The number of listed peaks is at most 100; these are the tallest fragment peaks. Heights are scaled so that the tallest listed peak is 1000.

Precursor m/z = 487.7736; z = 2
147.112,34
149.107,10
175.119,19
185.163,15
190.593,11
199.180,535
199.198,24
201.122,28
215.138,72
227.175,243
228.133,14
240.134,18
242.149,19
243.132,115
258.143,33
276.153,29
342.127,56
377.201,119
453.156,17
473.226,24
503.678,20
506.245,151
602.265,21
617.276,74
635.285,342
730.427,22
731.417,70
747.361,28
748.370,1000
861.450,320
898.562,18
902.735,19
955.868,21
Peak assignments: {"147.112": "y1 +K", "276.153": "y2 +E", "377.201": "y3 +T", "506.245": "y4 +E", "635.285": "y5 +E", "748.370": "y6 +I", "861.450": "y7 +L", "227.175": "b2 +LL", "258.143": "y2-H2O", "617.276": "y5-H2O", "199.180": "a2", "215.138": "int(IE-CO)", "243.132": "int(IE)", "473.226": "int(IEET)"}
First choice: LLIEETEK
Assignment confidence: 0.95
Monoisotopic mass: 973.5332 Da | Share of listed intensity explained: 87% | Observed mass: 973.533 Da | Specificity: one end was not made by the enzyme | Residues the ladder does not order: none

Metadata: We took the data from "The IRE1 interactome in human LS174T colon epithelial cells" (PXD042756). Source species: Homo sapiens. The sample: strain: LS174T; material: colon epithelial cell line. Protease for the digest: trypsin. The measurements were made on Q Exactive. Peaks come from MaxQuant's processed lists, in which most multiply charged fragments are given as 1+.